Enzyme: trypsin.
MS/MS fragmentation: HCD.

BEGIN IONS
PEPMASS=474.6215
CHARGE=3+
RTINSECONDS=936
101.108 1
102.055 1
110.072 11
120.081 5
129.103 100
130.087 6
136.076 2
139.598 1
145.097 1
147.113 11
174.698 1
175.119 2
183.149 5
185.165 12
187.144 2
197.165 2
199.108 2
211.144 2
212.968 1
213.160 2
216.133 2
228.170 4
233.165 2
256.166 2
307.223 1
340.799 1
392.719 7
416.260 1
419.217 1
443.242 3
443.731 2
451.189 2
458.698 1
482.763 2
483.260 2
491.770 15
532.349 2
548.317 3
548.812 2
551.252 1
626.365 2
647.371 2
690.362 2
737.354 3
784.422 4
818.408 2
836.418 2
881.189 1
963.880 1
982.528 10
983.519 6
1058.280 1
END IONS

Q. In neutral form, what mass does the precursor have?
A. Taking the proton mass 1.00728 off the m/z and then multiplying by 3 gives 1420.843 Da.

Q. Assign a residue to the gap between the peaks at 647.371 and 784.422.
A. It works out to 137.051, which fits histidine (H) (residue mass 137.059).

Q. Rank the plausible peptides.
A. VKVLPTHDASKVK [confident]

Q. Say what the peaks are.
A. 129.10 = y1-18, 491.77 = y9^2, 147.11 = y1, 110.07 = imm. H, 982.53 = y9, 392.72 = y7^2, 130.09 = y1-17, 784.42 = y7, 228.17 = b2, 548.32 = y10^2, 443.24 = y8^2, 211.14 = b2-17, 483.26 = y9-17^2, 482.76 = y9-18^2, 532.35 = y5, 647.37 = y6, 101.11 = imm. K

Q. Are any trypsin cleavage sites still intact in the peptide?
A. 2, namely after K2 and K11.

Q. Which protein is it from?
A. Filamin-A (FLNA, P21333), residues 1537 to 1549.

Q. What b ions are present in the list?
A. b2.

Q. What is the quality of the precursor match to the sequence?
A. The expected m/z is 474.6207, making the error +1.7 ppm.